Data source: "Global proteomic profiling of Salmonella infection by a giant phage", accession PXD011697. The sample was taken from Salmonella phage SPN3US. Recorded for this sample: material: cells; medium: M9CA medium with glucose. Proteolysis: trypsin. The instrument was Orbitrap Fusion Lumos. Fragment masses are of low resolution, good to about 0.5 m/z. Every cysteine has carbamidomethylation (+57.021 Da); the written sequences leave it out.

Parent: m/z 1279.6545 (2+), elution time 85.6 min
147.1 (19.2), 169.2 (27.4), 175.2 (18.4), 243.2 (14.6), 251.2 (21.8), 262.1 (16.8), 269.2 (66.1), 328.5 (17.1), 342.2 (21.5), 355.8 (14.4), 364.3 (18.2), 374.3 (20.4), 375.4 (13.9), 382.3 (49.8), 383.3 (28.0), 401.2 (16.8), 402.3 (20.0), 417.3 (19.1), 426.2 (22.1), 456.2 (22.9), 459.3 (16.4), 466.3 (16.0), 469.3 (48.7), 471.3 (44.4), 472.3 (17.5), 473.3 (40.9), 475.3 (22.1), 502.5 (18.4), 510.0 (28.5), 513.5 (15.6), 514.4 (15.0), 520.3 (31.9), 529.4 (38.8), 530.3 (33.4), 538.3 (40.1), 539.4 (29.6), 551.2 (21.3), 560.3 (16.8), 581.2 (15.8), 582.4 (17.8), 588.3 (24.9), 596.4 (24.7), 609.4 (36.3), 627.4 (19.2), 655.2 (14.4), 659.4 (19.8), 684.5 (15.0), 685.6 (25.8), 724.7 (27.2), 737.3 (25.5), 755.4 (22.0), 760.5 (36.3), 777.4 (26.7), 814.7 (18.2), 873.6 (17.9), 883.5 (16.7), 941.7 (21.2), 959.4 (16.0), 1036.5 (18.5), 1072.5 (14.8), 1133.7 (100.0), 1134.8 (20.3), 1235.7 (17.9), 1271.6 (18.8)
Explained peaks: 147.1 y1 | 251.2 b2-H2O | 269.2 b2 | 364.3 b3-H2O | 382.3 b3 | 402.3 y4 | 456.2 y5-NH3 | 469.3 b4 | 473.3 y5 | 538.3 b5-H2O | 588.3 y6 | 609.4 b6-H2O | 627.4 b6 | 659.4 y7 | 755.4 b7 | 760.5 y8 | 873.6 y9 | 883.5 b8 | 1036.5 y10 | 1133.7 y11 | 1134.8 y11+i
Proposed sequence: (+26.02)-IELSSAQQTDVNLPYITADATGPK
Certainty: 90%
Monoisotopic mass: 2557.2912 Da
Precursor error: +1.3 ppm
Share of listed intensity explained: 43%
Bonds covered: 15 of 23
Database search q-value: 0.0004
Order taken from the database: I1-E2, S5-A6, T9-L13, T21-P23